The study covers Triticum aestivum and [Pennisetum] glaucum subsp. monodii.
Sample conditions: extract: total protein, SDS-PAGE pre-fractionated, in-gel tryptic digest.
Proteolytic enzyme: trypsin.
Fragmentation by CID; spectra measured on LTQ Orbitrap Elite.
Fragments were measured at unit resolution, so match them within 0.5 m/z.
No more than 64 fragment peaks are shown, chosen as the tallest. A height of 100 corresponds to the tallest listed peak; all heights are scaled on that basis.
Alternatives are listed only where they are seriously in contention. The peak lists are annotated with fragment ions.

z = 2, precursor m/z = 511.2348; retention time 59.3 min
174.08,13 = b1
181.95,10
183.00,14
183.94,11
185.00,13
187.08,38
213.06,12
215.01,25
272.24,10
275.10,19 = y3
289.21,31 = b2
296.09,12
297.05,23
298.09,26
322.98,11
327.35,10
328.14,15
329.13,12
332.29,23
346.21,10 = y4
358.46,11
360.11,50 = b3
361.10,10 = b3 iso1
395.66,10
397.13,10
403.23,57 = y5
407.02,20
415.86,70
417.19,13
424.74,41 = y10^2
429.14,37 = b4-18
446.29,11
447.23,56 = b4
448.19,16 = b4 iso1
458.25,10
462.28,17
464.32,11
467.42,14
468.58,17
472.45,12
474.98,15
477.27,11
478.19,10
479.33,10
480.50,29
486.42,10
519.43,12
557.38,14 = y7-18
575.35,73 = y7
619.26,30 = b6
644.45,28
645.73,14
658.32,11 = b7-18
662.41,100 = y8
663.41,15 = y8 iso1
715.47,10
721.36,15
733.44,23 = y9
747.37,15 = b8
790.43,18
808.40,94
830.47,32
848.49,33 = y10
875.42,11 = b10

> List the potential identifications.
(+42.01)-MDASATGAGAK (0.99)